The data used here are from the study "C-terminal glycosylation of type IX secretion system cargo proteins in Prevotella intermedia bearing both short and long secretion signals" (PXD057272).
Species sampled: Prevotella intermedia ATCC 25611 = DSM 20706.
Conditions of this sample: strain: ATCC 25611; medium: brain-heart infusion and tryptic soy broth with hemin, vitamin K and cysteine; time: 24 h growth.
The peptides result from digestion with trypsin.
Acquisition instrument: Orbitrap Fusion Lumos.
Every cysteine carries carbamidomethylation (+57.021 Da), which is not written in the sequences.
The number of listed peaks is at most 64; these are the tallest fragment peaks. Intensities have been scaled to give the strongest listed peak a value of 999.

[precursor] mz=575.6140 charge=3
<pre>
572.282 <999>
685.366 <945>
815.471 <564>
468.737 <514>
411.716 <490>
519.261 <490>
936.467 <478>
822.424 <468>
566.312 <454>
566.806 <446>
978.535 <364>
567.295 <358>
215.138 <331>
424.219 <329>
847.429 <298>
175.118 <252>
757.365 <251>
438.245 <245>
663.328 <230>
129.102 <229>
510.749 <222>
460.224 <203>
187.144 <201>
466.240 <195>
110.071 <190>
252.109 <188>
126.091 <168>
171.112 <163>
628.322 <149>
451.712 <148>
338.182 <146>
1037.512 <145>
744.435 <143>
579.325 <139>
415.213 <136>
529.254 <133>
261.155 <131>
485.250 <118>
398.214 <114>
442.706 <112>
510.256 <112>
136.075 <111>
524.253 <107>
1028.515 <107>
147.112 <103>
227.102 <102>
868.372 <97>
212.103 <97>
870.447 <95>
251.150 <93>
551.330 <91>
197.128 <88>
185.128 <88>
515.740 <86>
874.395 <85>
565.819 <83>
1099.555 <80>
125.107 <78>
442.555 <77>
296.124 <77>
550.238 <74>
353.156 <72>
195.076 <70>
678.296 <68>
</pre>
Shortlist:
#1 NPTSPEAGTLEVMHNK [high]
Mods: none
Chemical formula: C72H117N21O26S
Calculated monoisotopic mass: 1723.8199 Da
Precursor mass error: +0.1 ppm
Order taken from the database: N1-P2, T3-S4, P5-E6, G8-T9
Ions assigned:
- y1, 147.112
- y2, 261.155
- y3, 398.214
- y4, 529.254
- y5, 628.322
- y6, 757.365
- y7, 870.447
- y9, 1028.515
- y10, 1099.555
- y12++, 663.328
- b2, 212.103
- y1-H2O, 129.102
- b2-NH3, 195.076
- b3-NH3, 296.124
- H immonium, 110.071
Further peaks fit a co-eluting peptide: LTNHLSYFR, charge 2, m/z 575.80; its peaks: y1 175.118, b2 215.138, b4 466.240, y3 485.250, y4 572.282, b5 579.325, y5 685.366, y6 822.424, y7 936.467, y8 1037.512